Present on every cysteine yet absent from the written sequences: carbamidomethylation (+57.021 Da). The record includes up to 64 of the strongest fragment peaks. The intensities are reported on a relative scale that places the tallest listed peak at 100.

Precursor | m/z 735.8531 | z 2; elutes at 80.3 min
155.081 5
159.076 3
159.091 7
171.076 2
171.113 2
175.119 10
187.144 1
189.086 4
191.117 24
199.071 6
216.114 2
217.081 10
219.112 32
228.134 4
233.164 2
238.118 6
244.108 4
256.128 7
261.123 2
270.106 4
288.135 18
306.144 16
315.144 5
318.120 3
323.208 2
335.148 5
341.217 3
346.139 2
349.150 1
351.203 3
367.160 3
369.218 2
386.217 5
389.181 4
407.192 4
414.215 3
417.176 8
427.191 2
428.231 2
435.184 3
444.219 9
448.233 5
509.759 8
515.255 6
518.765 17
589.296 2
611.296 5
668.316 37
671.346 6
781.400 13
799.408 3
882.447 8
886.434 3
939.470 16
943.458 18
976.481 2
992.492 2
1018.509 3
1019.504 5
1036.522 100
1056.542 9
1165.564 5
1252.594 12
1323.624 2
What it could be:
- FASEPGTIGYICR (firm, 99%)
Mods: only the fixed ones; Monoisotopic mass: 1469.6973 Da; Precursor error: -3.8 ppm; Bonds covered: 12 of 12; Protein match: Aminotransferase, class III (SPO3471, Q5LMU1); Position in protein: 394-406
Identified fragments: 1036.52 y9, 668.32 y5, 219.11 b2, 191.12 a2, 288.14 b3-H2O, 518.77 y9++, 306.14 b3, 939.47 y8, 781.40 y6, 1252.59 y11, 217.08 internal SE, 175.12 y1, 417.18 b4-H2O, 882.45 y7, 509.76 y9-H2O++, 256.13 internal PGT, 199.07 internal SE-H2O, 238.12 internal PGT-H2O, 611.30 y4, 1019.50 y9-NH3, 335.15 y2, 155.08 internal PG, 1165.56 y10, 448.23 y3, 407.19 a4, 189.09 internal SE-CO, 1018.51 y9-H2O, 159.08 internal AS, 318.12 y2-NH3, 435.18 b4, 589.30 internal PGTIGY, 171.11 internal IG, 1323.62 y12

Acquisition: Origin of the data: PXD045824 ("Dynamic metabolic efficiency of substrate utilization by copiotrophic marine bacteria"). Species in the dataset: Alteromonas macleodii and Ruegeria pomeroyi DSS-3. The sample: strain: DSS-3; material: cells; medium: acetate. Proteins were subjected to digestion with trypsin. The peptides were measured on Orbitrap Fusion.